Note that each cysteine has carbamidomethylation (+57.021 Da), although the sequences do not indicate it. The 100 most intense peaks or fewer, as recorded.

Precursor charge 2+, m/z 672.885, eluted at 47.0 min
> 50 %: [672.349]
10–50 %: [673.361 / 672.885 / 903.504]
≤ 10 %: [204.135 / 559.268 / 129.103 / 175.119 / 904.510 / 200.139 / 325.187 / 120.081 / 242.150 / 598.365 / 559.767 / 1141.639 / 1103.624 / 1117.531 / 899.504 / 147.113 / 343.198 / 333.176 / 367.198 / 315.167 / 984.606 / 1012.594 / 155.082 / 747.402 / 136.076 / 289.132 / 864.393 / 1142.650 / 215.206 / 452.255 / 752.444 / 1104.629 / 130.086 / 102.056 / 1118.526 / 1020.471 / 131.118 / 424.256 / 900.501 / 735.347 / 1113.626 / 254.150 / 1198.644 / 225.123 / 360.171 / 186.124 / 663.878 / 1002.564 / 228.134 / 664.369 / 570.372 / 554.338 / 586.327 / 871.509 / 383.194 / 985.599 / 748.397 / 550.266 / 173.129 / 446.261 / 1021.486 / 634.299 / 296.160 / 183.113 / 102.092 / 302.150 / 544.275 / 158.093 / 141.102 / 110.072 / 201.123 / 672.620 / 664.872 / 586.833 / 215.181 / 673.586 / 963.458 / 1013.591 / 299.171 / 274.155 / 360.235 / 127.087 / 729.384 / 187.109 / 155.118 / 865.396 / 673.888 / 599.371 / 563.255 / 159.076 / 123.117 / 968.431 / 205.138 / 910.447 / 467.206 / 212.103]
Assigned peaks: 147.113 (y1+) | 204.135 (y2+) | 333.176 (y3+) | 446.261 (y4+) | 747.402 (y7+) | 598.365 (b5+) | 752.444 (b7+) | 899.504 (b8+) | 1012.594 (b9+) | 1141.639 (b10+) | 1198.644 (b11+) | 129.103 (y1-H2O+) | 130.086 (y1-NH3+) | 186.124 (y2-H2O+) | 187.109 (y2-NH3+) | 315.167 (y3-H2O+) | 729.384 (y7-H2O+) | 586.327 (y11-NH3++) | 570.372 (a5+) | 871.509 (a8+) | 663.878 (precursor-H2O++) | 664.369 (precursor-NH3++) | 672.885 (precursor++) | 254.150 (int. VPG) | 302.150 (int. PGF) | 325.187 (int. LQT-H2O) | 343.198 (int. LQT) | 544.275 (int. PGFIE) | 102.056 (imm E) | 120.081 (imm F) | 205.138 (y2+ 13C) | 586.833 (y11-NH3++ 13C) | 599.371 (b5+ 13C) | 664.872 (precursor-NH3++ 13C) | 900.501 (b8+ 13C) | 1013.591 (b9+ 13C) | 1142.650 (b10+ 13C)
Ranking:
#1 RLQTVPGFIEGK (almost certain)
Matched intensity: 30%
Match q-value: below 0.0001
Taxon: Ectocarpus siliculosus
Measured neutral mass: 1343.755 Da
Residues whose order the peaks leave open: R1-V5, P6-G7

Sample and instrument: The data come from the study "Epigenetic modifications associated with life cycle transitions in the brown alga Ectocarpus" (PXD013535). The sample is from Ectocarpus siliculosus. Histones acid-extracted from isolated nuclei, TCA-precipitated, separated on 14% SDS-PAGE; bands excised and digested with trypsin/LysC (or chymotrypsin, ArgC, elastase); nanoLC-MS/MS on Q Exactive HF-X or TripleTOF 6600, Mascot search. For digestion, trypsin was used. Acquired on Q Exactive HF-X with HCD.